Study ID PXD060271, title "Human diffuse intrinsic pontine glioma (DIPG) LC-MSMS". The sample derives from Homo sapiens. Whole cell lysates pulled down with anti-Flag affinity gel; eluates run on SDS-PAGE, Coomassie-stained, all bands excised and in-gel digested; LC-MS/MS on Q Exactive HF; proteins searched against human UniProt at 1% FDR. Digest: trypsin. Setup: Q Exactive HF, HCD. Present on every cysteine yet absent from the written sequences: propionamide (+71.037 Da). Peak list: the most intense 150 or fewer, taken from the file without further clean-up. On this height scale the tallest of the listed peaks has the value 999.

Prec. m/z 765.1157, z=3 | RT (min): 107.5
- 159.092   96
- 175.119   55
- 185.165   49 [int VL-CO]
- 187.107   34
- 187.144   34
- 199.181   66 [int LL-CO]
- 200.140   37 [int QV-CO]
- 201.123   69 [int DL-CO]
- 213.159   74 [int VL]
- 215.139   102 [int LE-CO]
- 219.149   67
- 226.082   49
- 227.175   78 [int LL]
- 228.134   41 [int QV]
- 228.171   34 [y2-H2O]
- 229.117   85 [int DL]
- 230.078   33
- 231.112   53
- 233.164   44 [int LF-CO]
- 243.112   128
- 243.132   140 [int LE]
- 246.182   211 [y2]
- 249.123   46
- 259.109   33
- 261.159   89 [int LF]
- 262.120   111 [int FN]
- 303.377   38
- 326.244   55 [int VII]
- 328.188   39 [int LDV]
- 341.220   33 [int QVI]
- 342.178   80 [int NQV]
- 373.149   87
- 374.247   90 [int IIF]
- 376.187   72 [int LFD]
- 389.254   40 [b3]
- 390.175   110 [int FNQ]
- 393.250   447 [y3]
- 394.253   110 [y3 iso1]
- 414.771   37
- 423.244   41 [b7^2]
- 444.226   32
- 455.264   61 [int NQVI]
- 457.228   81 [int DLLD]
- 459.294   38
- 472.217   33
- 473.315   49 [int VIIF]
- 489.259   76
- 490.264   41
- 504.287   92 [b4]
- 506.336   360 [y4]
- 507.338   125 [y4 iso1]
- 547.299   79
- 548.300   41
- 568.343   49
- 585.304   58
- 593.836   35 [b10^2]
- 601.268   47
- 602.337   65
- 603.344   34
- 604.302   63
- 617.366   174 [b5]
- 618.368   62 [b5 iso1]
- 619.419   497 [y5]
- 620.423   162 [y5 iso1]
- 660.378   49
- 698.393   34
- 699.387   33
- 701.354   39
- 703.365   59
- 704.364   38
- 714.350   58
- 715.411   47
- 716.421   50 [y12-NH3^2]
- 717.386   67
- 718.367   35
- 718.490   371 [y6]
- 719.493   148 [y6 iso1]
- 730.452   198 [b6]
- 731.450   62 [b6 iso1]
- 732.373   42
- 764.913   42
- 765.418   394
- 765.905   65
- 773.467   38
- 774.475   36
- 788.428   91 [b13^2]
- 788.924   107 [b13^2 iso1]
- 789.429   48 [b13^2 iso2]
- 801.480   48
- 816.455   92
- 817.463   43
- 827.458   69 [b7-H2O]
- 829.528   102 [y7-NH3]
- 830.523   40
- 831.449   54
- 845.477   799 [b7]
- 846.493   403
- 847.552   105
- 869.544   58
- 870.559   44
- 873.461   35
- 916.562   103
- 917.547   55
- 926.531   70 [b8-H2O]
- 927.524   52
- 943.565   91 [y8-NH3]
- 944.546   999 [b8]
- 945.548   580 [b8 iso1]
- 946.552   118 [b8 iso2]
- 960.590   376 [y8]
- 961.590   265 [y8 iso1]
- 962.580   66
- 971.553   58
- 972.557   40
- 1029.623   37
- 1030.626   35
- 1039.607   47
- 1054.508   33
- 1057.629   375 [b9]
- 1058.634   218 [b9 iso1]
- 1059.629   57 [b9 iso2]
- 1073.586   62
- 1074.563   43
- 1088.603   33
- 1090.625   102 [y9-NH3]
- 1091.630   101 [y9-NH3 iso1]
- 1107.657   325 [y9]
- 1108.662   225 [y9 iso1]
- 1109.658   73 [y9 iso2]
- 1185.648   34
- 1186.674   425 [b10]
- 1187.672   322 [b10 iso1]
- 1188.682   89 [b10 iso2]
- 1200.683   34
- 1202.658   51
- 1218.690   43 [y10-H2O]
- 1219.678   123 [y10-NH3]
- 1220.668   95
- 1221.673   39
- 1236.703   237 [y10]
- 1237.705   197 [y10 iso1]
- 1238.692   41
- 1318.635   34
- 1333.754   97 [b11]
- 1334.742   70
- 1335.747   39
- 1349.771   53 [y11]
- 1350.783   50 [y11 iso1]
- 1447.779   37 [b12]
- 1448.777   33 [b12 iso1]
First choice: KLFDLLDVLEFNQVIIFVK - 0.99
Elemental formula: C112H177N23O28; Precursor mass error: +5.2 ppm; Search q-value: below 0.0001; Source protein: ATP-dependent RNA helicase DDX39A (DDX39A, O00148); Organism: Homo sapiens